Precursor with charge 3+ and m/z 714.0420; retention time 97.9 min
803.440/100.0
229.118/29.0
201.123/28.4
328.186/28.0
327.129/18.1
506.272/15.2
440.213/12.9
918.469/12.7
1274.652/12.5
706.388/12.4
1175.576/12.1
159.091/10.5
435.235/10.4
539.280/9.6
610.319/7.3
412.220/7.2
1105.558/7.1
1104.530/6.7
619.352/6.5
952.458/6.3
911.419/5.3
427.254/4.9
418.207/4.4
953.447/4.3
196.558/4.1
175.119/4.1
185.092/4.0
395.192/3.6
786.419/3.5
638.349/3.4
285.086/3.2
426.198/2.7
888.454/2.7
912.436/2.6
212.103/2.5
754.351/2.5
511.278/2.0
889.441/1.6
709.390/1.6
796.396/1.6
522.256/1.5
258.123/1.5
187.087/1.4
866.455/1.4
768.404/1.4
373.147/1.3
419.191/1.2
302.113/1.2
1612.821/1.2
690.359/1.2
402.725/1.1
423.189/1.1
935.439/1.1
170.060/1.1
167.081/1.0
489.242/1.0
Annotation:
y1 175.12
y3 435.24
y4 506.27
y5 619.35
y6 706.39
y7 803.44
y8 918.47
y10 1175.58
y11 1274.65
b2 229.12
b3 328.19
b4 427.25
b6 638.35
b8 866.46
y3-NH3 418.21
y4-NH3 489.24
y7-NH3 786.42
a2 201.12
internal PS-H2O 167.08
internal PS 185.09
internal PN 212.10
internal AW 258.12
internal WD 302.11
internal PND 327.13
internal AWD 373.15
internal VPND 426.20
internal PNDI 440.21
internal PNDIV 539.28
internal PNDIVA 610.32
imm. W 159.09
What it could be: {"DIVVPNDIVAWDPSIAPYR": "firm, 99%"}
Modified residues: none | Chemical formula: C99H150N24O29 | Calculated monoisotopic mass: 2139.1001 Da | Intensity explained: 83% | Cleavages seen: 13 of 18 | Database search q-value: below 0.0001 | Order not shown by the fragments: D1-I2, P5-N6, D7-I8, A10-W11, P17-Y18

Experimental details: The biological source of the sample is Sordaria macrospora. The peptides come from proteins digested with trypsin.